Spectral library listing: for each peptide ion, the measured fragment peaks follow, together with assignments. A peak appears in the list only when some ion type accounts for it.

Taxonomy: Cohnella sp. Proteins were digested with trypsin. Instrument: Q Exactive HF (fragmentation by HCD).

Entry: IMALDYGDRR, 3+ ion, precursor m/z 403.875
175.1194	100% <y1>
483.2448	65% <y8^2+>
548.7642	48% <y9^2+>
333.6700	47% <y5^2+>
217.1376	37% <a2>
136.0762	21% <imm Y>
158.0922	19% <y1-NH3>
331.2197	17% <y2>
104.0533	14% <imm M>
166.1140	13% <y2^2+>
112.0876	12% <imm R-NH3>
447.7242	10% <y7^2+>
764.3337	9% <y6-NH3>
Probability correct: 99%

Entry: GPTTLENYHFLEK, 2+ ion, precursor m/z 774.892
136.0762	100% <imm Y>
1079.5146	97% <y8>
147.1131	88% <y1>
129.1026	68% <y1-H2O>
155.0820	67% <b2>
766.3827	61% <parent-NH3^2+>
127.0871	56% <a2>
110.0717	52% <imm H>
876.4203	52% <b8>
765.8851	45% <parent-H2O^2+>
1062.5088	43% <y8-NH3>
1192.5957	42% <y9>
256.1317	40% <b3>
130.0871	40% <y1-NH3>
120.0816	38% <imm F>
536.3112	36% <y4>
389.2430	36% <y3>
339.1698	36% <b4-H2O>
1293.6534	36% <y10>
1394.6964	34% <y11>
673.3741	32% <y5>
276.1579	29% <y2>
238.1210	26% <b3-H2O>
647.3390	25% <y10^2+>
Probability correct: 99%

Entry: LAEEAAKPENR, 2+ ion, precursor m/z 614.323
515.2585	100% <y4>
102.0553	73% <imm E>
714.3873	50% <y6>
522.2596	40% <y9^2+>
557.7786	39% <y10^2+>
185.1288	36% <b2>
643.3502	27% <y5>
785.4256	26% <y7>
289.1622	26% <y2>
175.1189	24% <y1>
330.1292	19% <int AEE>
157.1328	16% <a2>
914.4683	15% <y8>
393.2131	14% <y7^2+>
Probability correct: 99%